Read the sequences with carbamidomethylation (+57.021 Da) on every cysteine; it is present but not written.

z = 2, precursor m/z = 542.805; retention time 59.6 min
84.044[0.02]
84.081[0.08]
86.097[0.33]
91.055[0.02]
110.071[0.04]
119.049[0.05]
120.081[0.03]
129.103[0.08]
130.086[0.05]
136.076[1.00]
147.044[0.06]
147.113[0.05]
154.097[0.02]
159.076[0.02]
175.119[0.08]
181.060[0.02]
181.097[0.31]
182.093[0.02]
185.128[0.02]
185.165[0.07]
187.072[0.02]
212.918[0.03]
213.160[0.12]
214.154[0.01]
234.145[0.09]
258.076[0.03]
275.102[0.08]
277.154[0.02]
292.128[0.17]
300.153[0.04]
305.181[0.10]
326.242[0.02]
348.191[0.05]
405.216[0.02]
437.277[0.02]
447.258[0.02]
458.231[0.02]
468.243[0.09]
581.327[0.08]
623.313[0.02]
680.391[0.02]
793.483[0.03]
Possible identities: {"YQLVIYASK": "99%"}
Mods: none
Chemical formula: C52H81N11O14
Matched intensity: 75%
From protein: DNA-directed RNA polymerase subunit omega (rpoZ, A0A2K2XNL5)
Position in protein: 24-32
Measured neutral mass: 1083.595 Da
Peak annotations: 84.04 = Q-NH3 immonium, 84.08 = K-NH3 immonium, 86.10 = L/I immonium, 129.10 = y1-H2O, 130.09 = y1-NH3, 136.08 = Y immonium, 147.11 = y1, 159.08 = int AS, 185.17 = int LV-CO, 213.16 = int LV, 234.15 = y2, 275.10 = b2-NH3, 277.15 = int IY, 292.13 = b2, 305.18 = y3, 326.24 = int LVI, 348.19 = int IYA, 405.22 = b3, 447.26 = int VIYA, 468.24 = y4, 581.33 = y5, 680.39 = y6, 793.48 = y7

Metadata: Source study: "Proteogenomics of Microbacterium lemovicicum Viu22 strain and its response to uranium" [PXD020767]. Sample origin: Microbacterium sp. LEw-1055. Sample details: strain: Viu22. The protease here was trypsin. Instrument = Q Exactive HF.